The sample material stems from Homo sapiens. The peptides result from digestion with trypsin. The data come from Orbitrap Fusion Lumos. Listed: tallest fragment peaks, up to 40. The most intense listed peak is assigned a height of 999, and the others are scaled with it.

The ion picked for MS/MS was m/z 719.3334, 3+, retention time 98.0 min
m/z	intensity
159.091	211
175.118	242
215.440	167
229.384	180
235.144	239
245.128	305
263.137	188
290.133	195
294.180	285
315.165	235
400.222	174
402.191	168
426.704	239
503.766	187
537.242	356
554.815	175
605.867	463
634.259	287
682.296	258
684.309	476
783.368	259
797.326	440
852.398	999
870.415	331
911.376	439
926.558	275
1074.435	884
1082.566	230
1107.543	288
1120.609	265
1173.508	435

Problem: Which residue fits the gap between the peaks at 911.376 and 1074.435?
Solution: For a gap of 163.059, the match is tyrosine (Y), with residue mass 163.063.

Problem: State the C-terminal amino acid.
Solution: Lysine, i.e. K.

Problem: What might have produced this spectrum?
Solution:
* HLGNDFVSIVYNDSGEDFK | secure

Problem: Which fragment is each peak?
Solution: 294.180 = y(2), 682.296 = y(6), 797.326 = y(7), 911.376 = y(8), 1074.435 = y(9), 1173.508 = y(10), 537.242 = b(5), 684.309 = b(6), 783.368 = b(7), 870.415 = b(8), 1082.566 = b(10), 852.398 = b(8)-H2O, 426.704 = b(8)-H2O²⁺, 235.144 = internal VY-CO, 263.137 = internal VY

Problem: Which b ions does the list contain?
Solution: b5, b6, b7, b8 and b10.

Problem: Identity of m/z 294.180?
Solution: m/z 294.180 = y(2); the last 2 residues (FK), charge 1+.

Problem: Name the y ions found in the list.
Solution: y2, y6, y7, y8, y9 and y10.